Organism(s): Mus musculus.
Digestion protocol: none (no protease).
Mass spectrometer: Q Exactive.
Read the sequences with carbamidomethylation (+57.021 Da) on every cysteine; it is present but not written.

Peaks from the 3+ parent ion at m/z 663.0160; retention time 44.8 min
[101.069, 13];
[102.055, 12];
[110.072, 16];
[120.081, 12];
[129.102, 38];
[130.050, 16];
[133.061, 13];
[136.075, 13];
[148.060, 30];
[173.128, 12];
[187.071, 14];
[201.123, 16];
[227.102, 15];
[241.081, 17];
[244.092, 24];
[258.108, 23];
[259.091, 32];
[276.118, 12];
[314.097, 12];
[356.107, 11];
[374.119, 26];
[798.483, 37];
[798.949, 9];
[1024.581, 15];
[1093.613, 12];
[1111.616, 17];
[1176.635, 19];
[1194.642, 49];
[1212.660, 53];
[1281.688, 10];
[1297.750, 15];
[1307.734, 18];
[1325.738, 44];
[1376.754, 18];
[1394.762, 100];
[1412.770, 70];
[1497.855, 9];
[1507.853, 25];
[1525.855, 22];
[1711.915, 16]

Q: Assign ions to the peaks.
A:
148.060 → y1 +E
276.118 → y2 +Q
798.483 → b7
1024.581 → b9 +PE
1111.616 → b10 +S
1212.660 → b11 +T
1325.738 → b12 +I
1412.770 → b13 +S
1525.855 → b14 +L
798.949 → b15++ +A
1711.915 → b16 +D
130.050 → y1-H2O
258.108 → y2-H2O
259.091 → y2-NH3
374.119 → y3-NH3
1194.642 → b11-H2O
1307.734 → b12-H2O
1394.762 → b13-H2O
1507.853 → b14-H2O
1297.750 → a12
1497.855 → a14
173.128 → IS-CO internal
187.071 → AD internal
201.123 → IS internal
227.102 → PE internal
244.092 → DQ internal
102.055 → imm E

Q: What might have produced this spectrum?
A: TAKLREVPESTISLADQE, 99%

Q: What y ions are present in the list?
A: y1 and y2.

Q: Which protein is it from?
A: Collagen alpha-5(VI) chain (Col6a5, A6H584), residues 2227 to 2244.

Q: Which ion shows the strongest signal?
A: The m/z 1394.762 peak is b13-H2O, meaning the first 13 residues (TAKLREVPESTIS), charge 1+ after loss of water.

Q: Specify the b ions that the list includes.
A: b7, b9, b10, b11, b12, b13, b14, b15 and b16.